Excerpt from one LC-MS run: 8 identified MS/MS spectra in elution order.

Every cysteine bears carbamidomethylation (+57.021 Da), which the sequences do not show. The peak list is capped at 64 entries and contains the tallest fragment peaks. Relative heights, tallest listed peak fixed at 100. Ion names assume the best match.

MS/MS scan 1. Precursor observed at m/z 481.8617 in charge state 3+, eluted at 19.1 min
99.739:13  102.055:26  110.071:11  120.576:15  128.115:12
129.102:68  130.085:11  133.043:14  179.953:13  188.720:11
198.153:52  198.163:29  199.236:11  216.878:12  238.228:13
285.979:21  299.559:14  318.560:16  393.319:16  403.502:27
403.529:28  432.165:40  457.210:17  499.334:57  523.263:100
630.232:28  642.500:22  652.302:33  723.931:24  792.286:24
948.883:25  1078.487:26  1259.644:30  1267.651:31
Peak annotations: 102.055 -> immonium E, 133.043 -> immonium C(cam), 432.165 -> b3, 523.263 -> y4, 652.302 -> y5, 792.286 -> b6
Interpretation: RCDECAEGYQR, probability 0.90
Precursor mass error: -2.4 ppm; Residues the ladder does not order: R1-D3, E4-A6, G8-R11

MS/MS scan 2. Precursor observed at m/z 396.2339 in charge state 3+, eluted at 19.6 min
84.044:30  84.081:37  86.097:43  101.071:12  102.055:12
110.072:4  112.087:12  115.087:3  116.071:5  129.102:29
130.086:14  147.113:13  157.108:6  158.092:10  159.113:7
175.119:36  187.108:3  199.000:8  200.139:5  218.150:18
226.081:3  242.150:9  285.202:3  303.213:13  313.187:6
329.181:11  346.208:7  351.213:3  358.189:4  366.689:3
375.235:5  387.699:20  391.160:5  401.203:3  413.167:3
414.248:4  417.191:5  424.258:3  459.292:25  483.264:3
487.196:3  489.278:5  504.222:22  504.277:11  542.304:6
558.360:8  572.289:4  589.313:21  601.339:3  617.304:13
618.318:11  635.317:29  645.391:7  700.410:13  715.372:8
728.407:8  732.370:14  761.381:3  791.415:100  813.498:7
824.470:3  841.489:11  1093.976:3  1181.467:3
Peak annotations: 84.044 -> immonium E-H2O, 84.081 -> immonium K-NH3, 86.097 -> immonium L/I, 101.071 -> immonium Q, 102.055 -> immonium E, 112.087 -> immonium R-NH3, 129.102 -> y1-H2O, 130.086 -> y1-NH3, 147.113 -> y1, 200.139 -> y2-H2O, 218.150 -> y2, 285.202 -> b2, 313.187 -> internal-LQA, 329.181 -> y3-NH3, 346.208 -> y3, 414.248 -> b3, 459.292 -> y4, 542.304 -> b4, 558.360 -> y5, 645.391 -> y6, 700.410 -> a6, 728.407 -> b6, 813.498 -> a7, 841.489 -> b7
Interpretation: RKEQSVLQAK, probability 0.99
Precursor mass error: -2.6 ppm; Residues the ladder does not order: R1-K2

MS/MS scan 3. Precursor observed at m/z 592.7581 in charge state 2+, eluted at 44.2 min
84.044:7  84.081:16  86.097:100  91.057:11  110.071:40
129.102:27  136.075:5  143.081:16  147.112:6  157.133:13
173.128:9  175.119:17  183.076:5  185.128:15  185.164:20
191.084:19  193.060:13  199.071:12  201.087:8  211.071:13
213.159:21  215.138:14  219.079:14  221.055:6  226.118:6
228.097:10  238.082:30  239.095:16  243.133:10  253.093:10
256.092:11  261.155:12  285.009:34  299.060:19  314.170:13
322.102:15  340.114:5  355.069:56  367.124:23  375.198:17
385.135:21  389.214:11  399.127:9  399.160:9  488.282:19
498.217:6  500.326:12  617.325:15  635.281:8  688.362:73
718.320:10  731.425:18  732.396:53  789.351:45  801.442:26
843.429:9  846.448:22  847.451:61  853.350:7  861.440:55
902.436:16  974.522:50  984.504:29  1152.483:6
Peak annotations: 86.097 -> immonium L/I, 175.119 -> y1, 191.084 -> a2, 219.079 -> b2, 389.214 -> y3, 635.281 -> y5, 718.320 -> y6-CH4SO, 789.351 -> y7-CH4SO, 853.350 -> y7, 902.436 -> y8-CH4SO
Interpretation: SMIAM(ox)MDVDR, probability 0.90
Precursor mass error: -1.6 ppm; Residues the ladder does not order: S1-M2, A4-M5, M6-D7, V8-D9

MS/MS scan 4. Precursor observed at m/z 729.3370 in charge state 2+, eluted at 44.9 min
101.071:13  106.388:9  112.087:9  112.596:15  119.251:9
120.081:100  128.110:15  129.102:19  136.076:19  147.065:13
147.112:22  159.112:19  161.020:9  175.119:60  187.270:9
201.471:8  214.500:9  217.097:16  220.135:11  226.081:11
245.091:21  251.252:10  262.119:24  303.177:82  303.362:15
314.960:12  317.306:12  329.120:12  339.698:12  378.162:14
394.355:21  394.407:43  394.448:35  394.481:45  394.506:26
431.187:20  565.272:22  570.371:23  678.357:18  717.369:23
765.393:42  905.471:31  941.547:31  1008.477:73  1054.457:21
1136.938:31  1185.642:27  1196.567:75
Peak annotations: 101.071 -> immonium Q, 112.087 -> immonium R-NH3, 120.081 -> immonium F, 175.119 -> y1, 245.091 -> b2-NH3, 262.119 -> b2, 303.177 -> y2, 565.272 -> y4, 678.357 -> y5, 765.393 -> y6, 1008.477 -> y8, 1196.567 -> y10
Interpretation: FNSTNESLFDQR, probability 0.99
Precursor mass error: +0.8 ppm; Residues the ladder does not order: F1-N2, S3-T4, N5-E6, F9-D10

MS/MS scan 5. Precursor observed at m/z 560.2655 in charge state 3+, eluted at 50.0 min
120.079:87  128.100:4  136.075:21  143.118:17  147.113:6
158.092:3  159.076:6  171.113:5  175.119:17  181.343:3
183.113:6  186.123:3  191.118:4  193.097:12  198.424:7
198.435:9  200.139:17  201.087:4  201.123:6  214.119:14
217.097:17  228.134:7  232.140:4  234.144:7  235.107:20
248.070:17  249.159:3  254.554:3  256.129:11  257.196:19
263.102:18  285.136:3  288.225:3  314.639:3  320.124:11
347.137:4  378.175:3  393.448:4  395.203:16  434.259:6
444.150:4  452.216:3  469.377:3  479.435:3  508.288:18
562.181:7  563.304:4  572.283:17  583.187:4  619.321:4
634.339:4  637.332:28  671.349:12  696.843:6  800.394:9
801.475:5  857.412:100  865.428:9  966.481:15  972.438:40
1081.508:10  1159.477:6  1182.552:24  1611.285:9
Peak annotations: 143.118 -> a2, 147.113 -> y1, 171.113 -> b2, 234.144 -> y2, 434.259 -> y4, 563.304 -> y5, 634.339 -> y6
Interpretation: GILPM(ox)DSDEAAESLSK, probability 0.90
Precursor mass error: -1.2 ppm; Residues the ladder does not order: G1-I2, L3-A10, S13-L14
Probably mixed in: FDGYELYGR, charge 2, m/z 560.26; its peaks: 175.119 -> y1, 232.140 -> y2, 263.102 -> b2, 320.124 -> b3, 395.203 -> y3, 508.288 -> y4, 637.332 -> y5, 800.394 -> y6, 857.412 -> y7, 972.438 -> y8

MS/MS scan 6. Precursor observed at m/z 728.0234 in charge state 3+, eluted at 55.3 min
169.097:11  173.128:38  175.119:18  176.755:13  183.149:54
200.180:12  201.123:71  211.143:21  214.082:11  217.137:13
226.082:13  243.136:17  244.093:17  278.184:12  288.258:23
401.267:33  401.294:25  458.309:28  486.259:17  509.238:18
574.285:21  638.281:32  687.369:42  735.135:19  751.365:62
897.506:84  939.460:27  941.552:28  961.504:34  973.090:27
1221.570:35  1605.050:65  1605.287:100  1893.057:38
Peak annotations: 486.259 -> b4, 509.238 -> y4, 574.285 -> y5-CH4SO, 638.281 -> y5, 687.369 -> y6-CH4SO, 751.365 -> y6, 897.506 -> y8-CH4SO, 961.504 -> y8, 1221.570 -> b10
Interpretation: EKLDITNEYDPLIESM(ox)QK, probability 0.90
Precursor mass error: -1.3 ppm; Residues the ladder does not order: E1-D4, I5-D10, P11-L12, S15-K18

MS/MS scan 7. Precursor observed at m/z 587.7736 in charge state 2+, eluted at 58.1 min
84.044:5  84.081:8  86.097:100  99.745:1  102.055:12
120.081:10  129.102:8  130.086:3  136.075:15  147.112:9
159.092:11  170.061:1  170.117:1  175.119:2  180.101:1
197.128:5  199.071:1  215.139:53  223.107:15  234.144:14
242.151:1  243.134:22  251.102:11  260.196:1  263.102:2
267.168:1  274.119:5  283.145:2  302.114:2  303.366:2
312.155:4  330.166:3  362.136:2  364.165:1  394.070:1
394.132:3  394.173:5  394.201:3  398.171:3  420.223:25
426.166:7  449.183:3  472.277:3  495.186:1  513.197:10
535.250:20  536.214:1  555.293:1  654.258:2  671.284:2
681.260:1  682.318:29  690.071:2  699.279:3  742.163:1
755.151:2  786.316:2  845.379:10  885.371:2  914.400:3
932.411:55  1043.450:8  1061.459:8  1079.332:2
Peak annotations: 84.044 -> immonium E-H2O, 84.081 -> immonium K-NH3, 86.097 -> immonium L/I, 102.055 -> immonium E, 120.081 -> immonium F, 129.102 -> y1-H2O, 130.086 -> y1-NH3, 136.075 -> immonium Y, 147.112 -> y1, 159.092 -> immonium W, 215.139 -> a2, 223.107 -> internal-SY-CO, 234.144 -> y2, 243.134 -> b2, 251.102 -> internal-SY, 263.102 -> internal-FD, 274.119 -> internal-WS, 302.114 -> internal-DW, 312.155 -> b3-H2O, 330.166 -> b3, 398.171 -> internal-SYF, 420.223 -> y3, 426.166 -> internal-YFD, 449.183 -> internal-FDW, 513.197 -> internal-SYFD, 535.250 -> y4, 536.214 -> internal-FDWS, 682.318 -> y5, 845.379 -> y6, 914.400 -> y7-H2O, 932.411 -> y7, 1043.450 -> y8-H2O, 1061.459 -> y8
Interpretation: LESYFDWSK, probability 0.99
Precursor mass error: -1.4 ppm; Residues the ladder does not order: none

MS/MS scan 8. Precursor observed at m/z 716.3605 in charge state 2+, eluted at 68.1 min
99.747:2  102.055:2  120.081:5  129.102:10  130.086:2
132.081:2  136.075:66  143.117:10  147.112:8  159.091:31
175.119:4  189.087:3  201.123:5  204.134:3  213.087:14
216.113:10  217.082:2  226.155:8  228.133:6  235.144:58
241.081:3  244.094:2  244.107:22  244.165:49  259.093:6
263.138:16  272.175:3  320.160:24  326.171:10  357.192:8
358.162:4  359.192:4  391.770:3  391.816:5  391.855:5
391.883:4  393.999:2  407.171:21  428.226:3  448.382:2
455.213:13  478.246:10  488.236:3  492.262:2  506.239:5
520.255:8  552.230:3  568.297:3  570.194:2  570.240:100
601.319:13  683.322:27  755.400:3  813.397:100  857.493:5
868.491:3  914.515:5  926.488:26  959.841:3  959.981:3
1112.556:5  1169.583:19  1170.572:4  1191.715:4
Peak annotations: 102.055 -> immonium E, 129.102 -> y1-H2O, 130.086 -> y1-NH3, 136.075 -> immonium Y, 147.112 -> y1, 159.091 -> immonium W, 213.087 -> internal-PD, 216.113 -> internal-GW-CO, 226.155 -> y2-H2O, 235.144 -> a2, 244.107 -> internal-GW, 244.165 -> y2, 263.138 -> b2, 320.160 -> b3, 326.171 -> internal-LPD, 357.192 -> internal-GWL, 358.162 -> internal-DLE, 359.192 -> y3, 407.171 -> internal-YGW, 455.213 -> internal-PDLE, 478.246 -> a4, 488.236 -> y4, 506.239 -> b4, 520.255 -> internal-YGWL, 570.240 -> internal-PDLED, 601.319 -> y5, 813.397 -> y7, 926.488 -> y8, 1112.556 -> y9, 1169.583 -> y10
Interpretation: VYGWLPDLEDPK, probability 0.99
Precursor mass error: -1.2 ppm; Residues the ladder does not order: V1-Y2, P6-D7

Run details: Biological source: Schistosoma mansoni. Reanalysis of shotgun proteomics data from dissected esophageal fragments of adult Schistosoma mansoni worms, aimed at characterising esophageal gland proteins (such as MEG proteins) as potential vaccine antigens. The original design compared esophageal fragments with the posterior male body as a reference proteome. Conditions of this sample: material: esophageal fragment of adult worm; time: adult, 45 days after mouse infection. Protein cleavage by trypsin. These spectra were measured on Q Exactive HF.